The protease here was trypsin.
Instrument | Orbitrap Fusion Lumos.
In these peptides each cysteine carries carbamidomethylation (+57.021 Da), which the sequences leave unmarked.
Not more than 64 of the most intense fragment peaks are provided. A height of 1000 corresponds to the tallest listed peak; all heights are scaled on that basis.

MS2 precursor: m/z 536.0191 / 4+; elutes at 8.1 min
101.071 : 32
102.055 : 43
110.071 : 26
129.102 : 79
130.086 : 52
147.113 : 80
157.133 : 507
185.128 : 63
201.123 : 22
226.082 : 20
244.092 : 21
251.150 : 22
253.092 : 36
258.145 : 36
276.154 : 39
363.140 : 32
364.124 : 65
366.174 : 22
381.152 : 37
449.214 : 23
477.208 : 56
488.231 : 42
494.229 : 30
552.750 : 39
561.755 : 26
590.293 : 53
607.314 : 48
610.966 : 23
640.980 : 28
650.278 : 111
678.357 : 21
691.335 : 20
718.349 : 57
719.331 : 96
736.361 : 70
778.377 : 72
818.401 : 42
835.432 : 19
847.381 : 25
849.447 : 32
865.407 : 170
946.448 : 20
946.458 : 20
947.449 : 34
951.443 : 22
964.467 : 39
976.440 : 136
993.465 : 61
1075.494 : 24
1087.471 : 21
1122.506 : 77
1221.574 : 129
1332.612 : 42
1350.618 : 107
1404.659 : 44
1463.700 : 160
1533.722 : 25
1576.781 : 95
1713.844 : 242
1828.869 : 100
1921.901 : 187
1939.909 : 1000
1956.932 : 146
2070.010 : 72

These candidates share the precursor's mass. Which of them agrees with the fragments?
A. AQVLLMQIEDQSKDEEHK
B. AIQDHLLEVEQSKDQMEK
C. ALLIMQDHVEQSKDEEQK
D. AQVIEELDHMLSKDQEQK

Answer: B, AIQDHLLEVEQSKDQMEK.

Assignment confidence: confident, 99%
Peak annotations: 101.071 [immonium Q] | 102.055 [immonium E] | 110.071 [immonium H] | 129.102 [y1-H2O] | 130.086 [y1-NH3] | 147.113 [y1] | 157.133 [a2] | 185.128 [b2] | 244.092 [int. QD] | 251.150 [int. HL] | 253.092 [int. DH] | 258.145 [y2-H2O] | 276.154 [y2] | 366.174 [int. DHL] | 381.152 [int. QDH] | 488.231 [y8-H2O(2+)] | 552.750 [y9-H2O(2+)] | 561.755 [y9(2+)] | 650.278 [y5] | 678.357 [b6] | 778.377 [y6] | 865.407 [y7] | 976.440 [y8-NH3] | 993.465 [y8] | 1122.506 [y9] | 1221.574 [y10] | 1332.612 [y11-H2O] | 1350.618 [y11] | 1463.700 [y12] | 1576.781 [y13] | 1713.844 [y14] | 1828.869 [y15] | 1939.909 [y16-NH3] | 1956.932 [y16] | 2070.010 [y17]